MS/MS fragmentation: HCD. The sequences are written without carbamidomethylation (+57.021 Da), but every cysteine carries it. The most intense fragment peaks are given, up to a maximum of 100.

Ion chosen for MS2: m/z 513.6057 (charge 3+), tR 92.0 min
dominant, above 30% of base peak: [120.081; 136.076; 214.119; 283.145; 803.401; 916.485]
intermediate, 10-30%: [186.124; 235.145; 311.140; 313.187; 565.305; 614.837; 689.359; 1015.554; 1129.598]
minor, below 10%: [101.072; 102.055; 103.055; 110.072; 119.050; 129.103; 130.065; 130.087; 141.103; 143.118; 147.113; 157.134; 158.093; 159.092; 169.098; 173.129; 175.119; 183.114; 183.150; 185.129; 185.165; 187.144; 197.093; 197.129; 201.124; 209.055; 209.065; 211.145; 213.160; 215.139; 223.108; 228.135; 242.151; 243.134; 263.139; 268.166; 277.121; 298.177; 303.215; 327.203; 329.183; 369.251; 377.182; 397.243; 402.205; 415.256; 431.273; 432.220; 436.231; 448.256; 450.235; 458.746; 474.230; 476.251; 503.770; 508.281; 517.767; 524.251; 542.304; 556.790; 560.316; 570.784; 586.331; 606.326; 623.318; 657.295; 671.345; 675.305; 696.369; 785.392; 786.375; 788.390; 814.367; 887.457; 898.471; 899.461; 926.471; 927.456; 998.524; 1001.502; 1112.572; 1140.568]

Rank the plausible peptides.
1) FYVNVLNEEQRK (99%)

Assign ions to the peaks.
101.072 (Imm-Q); 102.055 (Imm-E); 120.081 (Imm-F); 129.103 (y_1-H2O); 130.087 (y_1-NH3); 136.076 (Imm-Y); 147.113 (y_1); 185.165 (internal VL-CO); 186.124 (internal VN-CO); 213.160 (internal VL); 214.119 (internal VN); 228.135 (internal LN); 235.145 (internal YV-CO); 263.139 (internal YV); 283.145 (a_2); 303.215 (y_2); 311.140 (b_2); 313.187 (internal VNV); 327.203 (internal NVL); 377.182 (internal YVN); 402.205 (y_6(2+)); 431.273 (y_3); 450.235 (y_7-NH3(2+)); 458.746 (y_7(2+)); 476.251 (internal YVNV); 508.281 (y_8(2+)); 524.251 (b_4); 542.304 (y_4-H2O); 556.790 (y_9-NH3(2+)); 560.316 (y_4); 565.305 (y_9(2+)); 606.326 (y_10-NH3(2+)); 614.837 (y_10(2+)); 623.318 (b_5); 671.345 (y_5-H2O); 689.359 (y_5); 696.369 (y_11(2+)); 785.392 (y_6-H2O); 786.375 (y_6-NH3); 803.401 (y_6); 898.471 (y_7-H2O); 899.461 (y_7-NH3); 916.485 (y_7); 998.524 (y_8-NH3); 1015.554 (y_8); 1112.572 (y_9-NH3); 1129.598 (y_9)

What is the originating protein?
Catalase (CAT, P04040), residues 446 to 457.